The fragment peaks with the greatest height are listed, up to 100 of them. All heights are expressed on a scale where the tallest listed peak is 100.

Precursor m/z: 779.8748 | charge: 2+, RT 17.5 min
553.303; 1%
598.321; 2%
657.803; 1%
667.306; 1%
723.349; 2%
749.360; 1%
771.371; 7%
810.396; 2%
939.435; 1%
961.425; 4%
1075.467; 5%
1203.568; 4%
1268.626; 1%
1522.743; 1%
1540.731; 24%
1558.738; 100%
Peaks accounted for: 749.360 = y5 | 961.425 = y7 +PD | 1075.467 = y8 +N | 1203.568 = y9 +K | 723.349 = y11^2 +LE | 598.321 = b5 | 810.396 = b7 +PD | 939.435 = b8 +E | 657.803 = y10-H2O^2 | 771.371 = precursor-NH3^2 | 1558.738 = precursor
Suggested sequence: (+42.01)-ALEKNPDEFYYK
Probability correct: 85%
Next best: none found
Explained intensity: 81% | Cleavages seen: 6 of 11 | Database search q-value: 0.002 | From protein: Probable U3 small nucleolar RNA-associated protein 11 (UTP11, Q9Y3A2) | Position in protein: 58-69 | Species: Homo sapiens | Neutral mass: 1557.735 Da | Order not shown by the fragments: L2-E3, P6-D7, F9-K12

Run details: Species listed for the study: Caenorhabditis elegans and Homo sapiens. Conditions of this sample: strain: Flp-In T-REx 293 (HEK293-derived). Proteins were digested with trypsin. Mass spectrometer used: timsTOF Pro.